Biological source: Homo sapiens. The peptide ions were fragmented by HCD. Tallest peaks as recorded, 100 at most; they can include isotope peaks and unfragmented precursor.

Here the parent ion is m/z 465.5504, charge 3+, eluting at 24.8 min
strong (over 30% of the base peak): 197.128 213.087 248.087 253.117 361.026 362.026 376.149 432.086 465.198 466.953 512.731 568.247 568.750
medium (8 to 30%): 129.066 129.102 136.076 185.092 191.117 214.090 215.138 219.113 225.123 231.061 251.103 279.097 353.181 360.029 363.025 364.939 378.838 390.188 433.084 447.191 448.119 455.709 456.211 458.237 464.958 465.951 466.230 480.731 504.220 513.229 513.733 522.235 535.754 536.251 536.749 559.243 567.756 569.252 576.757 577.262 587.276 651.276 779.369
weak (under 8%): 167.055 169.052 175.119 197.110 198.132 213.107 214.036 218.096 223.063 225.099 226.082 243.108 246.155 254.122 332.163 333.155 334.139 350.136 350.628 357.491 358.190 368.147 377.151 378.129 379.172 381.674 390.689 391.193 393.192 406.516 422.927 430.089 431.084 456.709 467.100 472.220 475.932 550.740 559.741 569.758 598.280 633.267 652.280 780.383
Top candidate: EIQNMKEEM[+15.9949]AR, probability 99%
Mods: oxidation on M9
Elemental formula: C55H95N17O21S2
Intensity explained: 31%
Bonds covered: 9 of 10
From protein: Vimentin (VIM, P08670)
Location: 368-378
Protein's organism: Homo sapiens
Precursor neutral mass: 1393.629 Da
Annotation: 175.119 y(1) | 215.138 a(2) | 225.123 b(2)-H2O | 246.155 y(2) | 353.181 b(3)-H2O | 358.190 y(6)-CH4SO 2+ | 381.674 y(6)-NH3 2+ | 390.188 y(6) 2+ | 390.689 y(6) 2+ isotope | 391.193 y(6) 2+ 2nd isotope | 393.192 y(3) | 447.191 y(7)-NH3 2+ | 455.709 y(7) 2+ | 456.211 y(7) 2+ isotope | 456.709 y(7) 2+ 2nd isotope | 458.237 y(4)-CH4SO | 480.731 y(8)-CH4SO 2+ | 504.220 y(4)-H2O | 512.731 y(8) 2+ | 513.229 y(8) 2+ isotope | 513.733 y(8) 2+ 2nd isotope | 522.235 y(4) | 567.756 y(9)-H2O 2+ | 568.247 y(9)-NH3 2+ | 568.750 y(9)-NH3 2+ isotope | 569.252 y(9)-NH3 2+ 2nd isotope | 569.758 y(9)-NH3 2+ 3rd isotope | 576.757 y(9) 2+ | 577.262 y(9) 2+ isotope | 587.276 y(5)-CH4SO | 633.267 y(5)-H2O | 651.276 y(5) | 652.280 y(5) isotope | 779.369 y(6)